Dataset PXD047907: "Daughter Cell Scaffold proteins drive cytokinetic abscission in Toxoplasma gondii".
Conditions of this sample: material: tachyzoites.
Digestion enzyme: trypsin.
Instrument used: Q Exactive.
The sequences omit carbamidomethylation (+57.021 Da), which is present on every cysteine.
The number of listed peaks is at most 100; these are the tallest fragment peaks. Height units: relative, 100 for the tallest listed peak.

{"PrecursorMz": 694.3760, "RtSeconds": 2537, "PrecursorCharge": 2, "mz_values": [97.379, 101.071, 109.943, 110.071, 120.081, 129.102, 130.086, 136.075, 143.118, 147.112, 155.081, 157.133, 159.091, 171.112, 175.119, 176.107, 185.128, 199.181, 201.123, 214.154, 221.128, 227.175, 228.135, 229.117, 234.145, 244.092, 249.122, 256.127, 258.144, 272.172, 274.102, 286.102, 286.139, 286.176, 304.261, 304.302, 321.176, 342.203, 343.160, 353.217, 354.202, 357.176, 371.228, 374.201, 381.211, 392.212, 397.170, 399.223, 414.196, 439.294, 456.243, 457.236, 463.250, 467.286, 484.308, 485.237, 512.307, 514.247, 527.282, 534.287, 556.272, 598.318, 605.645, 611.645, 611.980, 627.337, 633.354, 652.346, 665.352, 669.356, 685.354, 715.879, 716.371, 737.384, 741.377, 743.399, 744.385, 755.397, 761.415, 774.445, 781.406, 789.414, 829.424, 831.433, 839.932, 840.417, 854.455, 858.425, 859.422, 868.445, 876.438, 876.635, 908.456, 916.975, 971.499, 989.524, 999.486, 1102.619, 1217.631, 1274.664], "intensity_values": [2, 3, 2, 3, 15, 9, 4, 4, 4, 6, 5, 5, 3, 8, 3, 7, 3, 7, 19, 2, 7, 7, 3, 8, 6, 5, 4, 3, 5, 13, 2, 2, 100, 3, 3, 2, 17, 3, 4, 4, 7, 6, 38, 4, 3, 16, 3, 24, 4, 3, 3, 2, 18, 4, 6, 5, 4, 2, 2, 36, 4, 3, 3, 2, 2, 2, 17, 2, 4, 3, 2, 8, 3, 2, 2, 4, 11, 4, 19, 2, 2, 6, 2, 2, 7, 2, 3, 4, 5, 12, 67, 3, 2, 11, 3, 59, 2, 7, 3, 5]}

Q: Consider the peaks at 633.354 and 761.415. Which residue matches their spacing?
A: A residue mass of 128.059, that of glutamine (Q), matches the observed gap of 128.061.

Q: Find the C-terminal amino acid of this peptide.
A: It is lysine (K).

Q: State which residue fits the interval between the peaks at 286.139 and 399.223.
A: The step is 113.084; leucine or isoleucine (L/I) has residue mass 113.084 and matches it.

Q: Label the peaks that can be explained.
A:
y(1) +K	147.112
y(2) +S	234.145
y(3) +S	321.176
y(4) +A	392.212
y(5) +A	463.250
y(6) +A	534.287
y(7) +V	633.354
y(8) +Q	761.415
y(8)(2+)	381.211
y(9) +D	876.438
y(10) +L	989.524
y(11) +I	1102.619
y(12) +D	1217.631
y(13) +G	1274.664
b(2) +LG	171.112
b(3) +D	286.139
b(4) +I	399.223
b(5) +L	512.307
b(6) +D	627.337
b(7) +Q	755.397
b(8) +V	854.455
y(1)-H2O	129.102
y(1)-NH3	130.086
y(4)-H2O	374.201
y(8)-H2O	743.399
y(8)-NH3	744.385
y(9)-H2O	858.425
y(9)-NH3	859.422
b(7)-H2O	737.384
a(2)	143.118
a(3)	258.144
a(4)	371.228
a(5)	484.308
internal-IL-CO	199.181
internal-DI-CO	201.123
internal-IL	227.175
internal-QV	228.135
internal-DI	229.117
internal-DQ	244.092
internal-DIL	342.203
internal-DQV	343.160
internal-LDQ	357.176
internal-DQVA	414.196
internal-LDQV	456.243
imm Q	101.071

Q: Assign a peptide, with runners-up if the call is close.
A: {"LGDILDQVAAASSK": "99%"}

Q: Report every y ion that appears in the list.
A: y1, y2, y3, y4, y5, y6, y7, y8, y9, y10, y11, y12 and y13.

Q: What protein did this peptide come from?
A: Eukaryotic translation initiation factor 3 subunit E (TGGT1_273520, A0A125YQR1), residues 259 to 272.